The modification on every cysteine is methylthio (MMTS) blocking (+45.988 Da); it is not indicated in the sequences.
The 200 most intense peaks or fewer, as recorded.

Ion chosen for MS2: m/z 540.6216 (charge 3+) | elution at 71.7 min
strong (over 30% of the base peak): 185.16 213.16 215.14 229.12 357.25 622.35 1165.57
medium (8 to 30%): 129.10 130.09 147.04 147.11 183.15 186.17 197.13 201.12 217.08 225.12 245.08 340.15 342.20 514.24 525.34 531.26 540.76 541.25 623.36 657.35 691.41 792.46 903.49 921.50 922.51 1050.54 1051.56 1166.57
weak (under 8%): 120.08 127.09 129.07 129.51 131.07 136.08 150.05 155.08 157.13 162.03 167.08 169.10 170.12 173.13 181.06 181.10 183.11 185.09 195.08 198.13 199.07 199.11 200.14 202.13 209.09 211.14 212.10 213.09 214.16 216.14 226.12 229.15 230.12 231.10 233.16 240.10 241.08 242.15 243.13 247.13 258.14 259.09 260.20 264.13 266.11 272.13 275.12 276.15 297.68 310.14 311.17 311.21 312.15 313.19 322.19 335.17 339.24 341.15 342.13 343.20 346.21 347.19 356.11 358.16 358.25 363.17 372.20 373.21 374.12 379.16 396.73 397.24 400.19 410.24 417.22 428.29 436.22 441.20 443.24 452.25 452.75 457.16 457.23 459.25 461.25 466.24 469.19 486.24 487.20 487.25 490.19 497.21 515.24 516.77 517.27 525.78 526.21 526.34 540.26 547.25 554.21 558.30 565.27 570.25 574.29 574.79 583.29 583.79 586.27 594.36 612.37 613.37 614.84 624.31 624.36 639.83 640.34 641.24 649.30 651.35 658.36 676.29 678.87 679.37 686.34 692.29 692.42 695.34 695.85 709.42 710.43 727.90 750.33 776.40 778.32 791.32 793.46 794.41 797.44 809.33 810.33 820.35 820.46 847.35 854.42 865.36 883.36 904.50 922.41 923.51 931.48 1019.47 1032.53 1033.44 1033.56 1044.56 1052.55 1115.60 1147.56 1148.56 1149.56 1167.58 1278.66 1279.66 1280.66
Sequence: no reliable match

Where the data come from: The sample was obtained from Marchantia polymorpha. Protein cleavage by trypsin. Instrument = Orbitrap Exploris 480; fragmentation = HCD.